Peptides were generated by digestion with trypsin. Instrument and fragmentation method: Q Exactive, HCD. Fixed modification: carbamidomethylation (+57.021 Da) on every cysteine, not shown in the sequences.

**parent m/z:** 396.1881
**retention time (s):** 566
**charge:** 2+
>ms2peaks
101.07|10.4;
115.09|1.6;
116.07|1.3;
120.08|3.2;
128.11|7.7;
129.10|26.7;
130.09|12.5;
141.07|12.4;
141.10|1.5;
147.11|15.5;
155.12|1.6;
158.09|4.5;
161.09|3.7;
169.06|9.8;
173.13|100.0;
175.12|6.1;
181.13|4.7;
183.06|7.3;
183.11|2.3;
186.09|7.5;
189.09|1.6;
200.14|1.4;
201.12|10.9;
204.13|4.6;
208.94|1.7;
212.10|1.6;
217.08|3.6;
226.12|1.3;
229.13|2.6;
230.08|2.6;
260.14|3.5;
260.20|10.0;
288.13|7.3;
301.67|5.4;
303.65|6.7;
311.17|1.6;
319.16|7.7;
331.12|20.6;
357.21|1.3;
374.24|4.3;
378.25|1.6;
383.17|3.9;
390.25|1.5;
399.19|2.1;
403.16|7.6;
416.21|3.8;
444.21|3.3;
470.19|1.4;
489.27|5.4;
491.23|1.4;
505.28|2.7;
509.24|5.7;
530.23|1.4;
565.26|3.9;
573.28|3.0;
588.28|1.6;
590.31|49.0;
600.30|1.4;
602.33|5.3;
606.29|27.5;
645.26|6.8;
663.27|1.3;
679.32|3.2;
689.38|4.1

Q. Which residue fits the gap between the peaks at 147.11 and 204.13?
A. That is a gap of 57.02, so it matches glycine (G) (residue mass 57.02).

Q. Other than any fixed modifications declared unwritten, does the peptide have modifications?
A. Yes: oxidation to kynurenine on W4.

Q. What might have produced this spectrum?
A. ANPW[Trp->Kynurenin]DGK
Match confidence: 0.90

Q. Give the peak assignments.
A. 147.11 y1, 204.13 y2, 319.16 y3, 509.24 y4, 606.29 y5, 303.65 y5++, 186.09 b2, 645.26 b6, 129.10 y1-H2O, 130.09 y1-NH3, 491.23 y4-H2O, 588.28 y5-H2O, 169.06 b2-NH3, 158.09 a2, 403.16 internal-PW[Trp->Kynurenin]D

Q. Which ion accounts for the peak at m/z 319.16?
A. Ion: y3. m/z: 319.16. Corresponds to the last 3 residues (DGK), charge 1+.

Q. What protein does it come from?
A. Aflatoxin B1 aldehyde reductase member 2 (AKR7A2, O43488), residues 106 to 112.

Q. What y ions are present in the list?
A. y1, y2, y3, y4 and y5.